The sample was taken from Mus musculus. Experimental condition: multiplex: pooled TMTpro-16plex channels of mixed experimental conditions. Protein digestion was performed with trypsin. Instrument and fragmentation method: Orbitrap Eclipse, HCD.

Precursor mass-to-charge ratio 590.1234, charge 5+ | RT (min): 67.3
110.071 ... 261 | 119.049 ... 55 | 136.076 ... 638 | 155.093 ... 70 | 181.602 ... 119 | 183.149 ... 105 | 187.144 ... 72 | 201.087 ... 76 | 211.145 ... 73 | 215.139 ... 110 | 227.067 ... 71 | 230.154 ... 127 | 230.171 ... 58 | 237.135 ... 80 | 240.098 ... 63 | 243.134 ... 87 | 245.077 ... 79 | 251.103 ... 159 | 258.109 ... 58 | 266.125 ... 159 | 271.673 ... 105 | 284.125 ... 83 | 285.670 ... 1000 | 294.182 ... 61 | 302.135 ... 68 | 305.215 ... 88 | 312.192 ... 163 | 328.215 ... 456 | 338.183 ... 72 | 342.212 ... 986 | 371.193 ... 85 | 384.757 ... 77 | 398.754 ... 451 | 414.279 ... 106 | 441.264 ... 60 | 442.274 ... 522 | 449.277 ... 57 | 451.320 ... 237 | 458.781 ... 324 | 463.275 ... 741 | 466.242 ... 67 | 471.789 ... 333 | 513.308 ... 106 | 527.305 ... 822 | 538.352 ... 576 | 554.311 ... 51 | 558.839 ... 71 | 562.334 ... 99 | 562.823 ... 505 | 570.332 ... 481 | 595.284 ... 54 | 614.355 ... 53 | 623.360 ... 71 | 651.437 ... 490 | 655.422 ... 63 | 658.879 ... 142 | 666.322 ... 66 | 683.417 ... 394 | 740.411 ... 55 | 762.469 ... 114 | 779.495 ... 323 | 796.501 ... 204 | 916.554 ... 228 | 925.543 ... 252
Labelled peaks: 110.071: immonium H | 136.076: immonium Y | 201.087: internal AE | 215.139: internal LE-CO | 227.067: internal ED-H2O | 237.135: internal VH | 240.098: internal EQ-H2O | 243.134: internal LE | 245.077: internal ED | 258.109: internal EQ | 266.125: internal HQ | 284.125: internal AET-H2O | 285.670: b2^2+ | 302.135: internal AET | 305.215: whole tag | 338.183: internal TVH | 342.212: b3^2+ | 371.193: internal LEQ | 398.754: b4^2+ | 414.279: a1 | 442.274: b1 | 451.320: y1 | 458.781: y5^2+ | 463.275: b5^2+ | 466.242: internal TVHQ | 527.305: b6^2+ | 538.352: y2 | 554.311: b7-NH3^2+ | 558.839: y7^2+ | 562.823: b7^2+ | 570.332: b2 | 614.355: y8-H2O^2+ | 623.360: y8^2+ | 651.437: y3 | 655.422: a3 | 658.879: y9^2+ | 683.417: b3 | 740.411: y10^2+ | 762.469: y4-NH3 | 779.495: y4 | 796.501: b4 | 916.554: y5 | 925.543: b5
First choice: [+304.2071]-HQILEQAVEDYAETVHQLSK[+304.2071], probability 0.99
Modified residues: a TMTpro tag on the N-terminus and a TMTpro tag on K20
Calculated monoisotopic mass: 2945.5744 Da
Mass error: +2.1 ppm
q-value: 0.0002
Protein match: Spectrin beta chain, non-erythrocytic 1 (Sptbn1, Q62261)
Location: 1634-1653
Observed mass: 2945.581 Da